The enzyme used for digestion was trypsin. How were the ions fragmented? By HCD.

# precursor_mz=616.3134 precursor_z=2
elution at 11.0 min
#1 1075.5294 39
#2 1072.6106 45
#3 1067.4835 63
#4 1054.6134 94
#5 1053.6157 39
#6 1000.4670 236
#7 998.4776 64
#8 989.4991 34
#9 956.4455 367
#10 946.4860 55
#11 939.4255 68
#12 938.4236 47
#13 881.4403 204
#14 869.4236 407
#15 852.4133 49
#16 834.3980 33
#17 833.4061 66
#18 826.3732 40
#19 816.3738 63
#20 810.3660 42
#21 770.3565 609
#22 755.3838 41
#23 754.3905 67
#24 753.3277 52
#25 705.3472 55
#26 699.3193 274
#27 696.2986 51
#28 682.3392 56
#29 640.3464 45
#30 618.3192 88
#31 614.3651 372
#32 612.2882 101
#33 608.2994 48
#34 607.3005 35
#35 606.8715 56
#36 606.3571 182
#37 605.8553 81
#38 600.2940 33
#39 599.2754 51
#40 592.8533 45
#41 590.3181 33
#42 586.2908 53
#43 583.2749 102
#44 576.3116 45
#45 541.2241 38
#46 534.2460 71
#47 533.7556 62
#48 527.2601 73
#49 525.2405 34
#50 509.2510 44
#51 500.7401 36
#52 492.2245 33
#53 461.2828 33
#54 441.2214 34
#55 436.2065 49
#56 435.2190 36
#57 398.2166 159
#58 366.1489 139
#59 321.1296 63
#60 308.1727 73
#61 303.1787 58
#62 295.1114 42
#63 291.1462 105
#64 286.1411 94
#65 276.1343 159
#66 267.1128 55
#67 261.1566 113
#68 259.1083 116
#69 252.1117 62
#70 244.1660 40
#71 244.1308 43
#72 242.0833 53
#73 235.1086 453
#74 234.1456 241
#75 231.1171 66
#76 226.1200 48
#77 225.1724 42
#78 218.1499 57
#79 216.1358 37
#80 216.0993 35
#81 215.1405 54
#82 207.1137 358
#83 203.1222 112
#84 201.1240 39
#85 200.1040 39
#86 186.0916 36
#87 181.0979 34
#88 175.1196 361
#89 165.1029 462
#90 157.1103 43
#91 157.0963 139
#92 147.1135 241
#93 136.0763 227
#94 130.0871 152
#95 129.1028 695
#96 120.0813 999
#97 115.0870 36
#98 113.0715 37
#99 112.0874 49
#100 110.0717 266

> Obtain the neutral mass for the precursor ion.
From (m/z − 1.00728) × 2 we get 1230.612 Da.

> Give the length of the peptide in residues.
Residue count: 11.

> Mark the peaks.
a2 at 129.1028, y1-NH3 at 130.0871, y1 at 147.1135, b2 at 157.0963, y2-NH3 at 201.1240, y2 at 218.1499, b3 at 286.1411, y5 at 590.3181, precursor-H2O++ at 607.3005, y6 at 705.3472, y7-NH3 at 816.3738, y7 at 833.4061, y8 at 946.4860, y9 at 1075.5294

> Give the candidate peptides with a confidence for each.
GVEIQDKDEAK, probability 99%